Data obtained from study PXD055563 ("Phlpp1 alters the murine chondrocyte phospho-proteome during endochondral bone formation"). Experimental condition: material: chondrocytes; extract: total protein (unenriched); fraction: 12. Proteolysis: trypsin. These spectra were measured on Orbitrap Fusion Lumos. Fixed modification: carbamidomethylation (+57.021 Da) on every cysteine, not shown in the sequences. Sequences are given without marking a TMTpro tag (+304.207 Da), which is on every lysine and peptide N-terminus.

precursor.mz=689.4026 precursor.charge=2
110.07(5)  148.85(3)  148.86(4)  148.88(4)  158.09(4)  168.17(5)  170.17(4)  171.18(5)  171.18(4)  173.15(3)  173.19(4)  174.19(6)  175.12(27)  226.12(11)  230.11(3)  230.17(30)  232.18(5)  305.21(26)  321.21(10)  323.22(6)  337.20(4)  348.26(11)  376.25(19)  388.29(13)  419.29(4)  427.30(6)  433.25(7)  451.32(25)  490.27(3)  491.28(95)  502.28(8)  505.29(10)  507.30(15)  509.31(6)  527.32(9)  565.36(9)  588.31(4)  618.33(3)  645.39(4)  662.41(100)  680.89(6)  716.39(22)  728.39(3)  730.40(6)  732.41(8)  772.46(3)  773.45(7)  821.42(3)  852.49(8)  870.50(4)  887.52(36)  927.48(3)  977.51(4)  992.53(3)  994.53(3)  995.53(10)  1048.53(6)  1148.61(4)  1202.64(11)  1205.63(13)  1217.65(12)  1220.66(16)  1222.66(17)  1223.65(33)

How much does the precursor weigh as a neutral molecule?
Neutral mass: 1376.791 Da; formula: (m/z − 1.00728) × 2.

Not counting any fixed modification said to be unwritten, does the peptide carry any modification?
No, there is none to report.

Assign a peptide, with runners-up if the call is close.
ADPQPNK
P(correct): 0.99

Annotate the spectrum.
int PQ	226.12
tag ion	305.21
a1	348.26
b1	376.25
y1	451.32
b2	491.28
y2	565.36
y3-NH3	645.39
y3	662.41
precursor-NH3++	680.89
b4	716.39
y4-H2O	772.46
y4-NH3	773.45
y5-NH3	870.50
y5	887.52
b6	927.48

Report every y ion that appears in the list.
y1, y2, y3 and y5.

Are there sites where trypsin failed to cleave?
No site was missed.

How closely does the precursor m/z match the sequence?
Calculated m/z 689.4027 implies an error of -0.2 ppm.

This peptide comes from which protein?
E3 ubiquitin-protein ligase MYCBP2 (Mycbp2, Q7TPH6), residues 2456 to 2462.